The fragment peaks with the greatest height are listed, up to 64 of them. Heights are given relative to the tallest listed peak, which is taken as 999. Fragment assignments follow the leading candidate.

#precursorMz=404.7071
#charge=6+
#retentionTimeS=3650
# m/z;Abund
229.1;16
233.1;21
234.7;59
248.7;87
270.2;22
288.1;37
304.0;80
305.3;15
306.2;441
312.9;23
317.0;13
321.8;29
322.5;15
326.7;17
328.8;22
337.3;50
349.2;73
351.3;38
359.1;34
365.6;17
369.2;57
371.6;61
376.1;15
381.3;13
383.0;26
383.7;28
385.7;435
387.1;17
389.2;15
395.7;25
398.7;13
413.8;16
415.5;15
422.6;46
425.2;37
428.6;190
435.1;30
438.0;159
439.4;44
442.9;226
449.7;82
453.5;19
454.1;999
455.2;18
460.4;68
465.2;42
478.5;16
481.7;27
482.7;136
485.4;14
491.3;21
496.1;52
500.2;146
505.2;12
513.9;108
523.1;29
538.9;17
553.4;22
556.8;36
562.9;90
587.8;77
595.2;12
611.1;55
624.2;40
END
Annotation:
ion	m/z
b(2)++ or y(4)++	248.7
y(2)	288.1
b(3)++	306.2
b(1)	359.1
y(3)	425.2
b(8)+++	438.0
y(7)++	442.9
y(8)++	500.2
b(10)+++	513.9
b(11)+++	562.9
b(3)	611.1
y(5)	624.2
ID: [TMT6plex]-EHDYRDEHLDFIQAHLR
Estimated confidence: very high
Next best: none
Elemental formula: C104[13C]4H160N31[15N]O32
Monoisotopic mass: 2422.1981 Da
Precursor mass error: +0.3 ppm
Explained intensity: 31%
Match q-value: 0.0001
Protein's organism: Mus musculus
Precursor neutral mass: 2422.199 Da

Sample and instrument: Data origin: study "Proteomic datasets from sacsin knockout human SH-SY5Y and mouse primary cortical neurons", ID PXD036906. Source species: Mus musculus. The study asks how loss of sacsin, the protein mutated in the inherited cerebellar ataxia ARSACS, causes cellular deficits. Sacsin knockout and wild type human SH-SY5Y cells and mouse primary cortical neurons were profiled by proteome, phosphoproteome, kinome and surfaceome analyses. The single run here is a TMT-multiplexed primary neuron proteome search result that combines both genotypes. The digest was prepared with trypsin. Fragmentation was done with CID. Fragment tolerance: 0.5 m/z.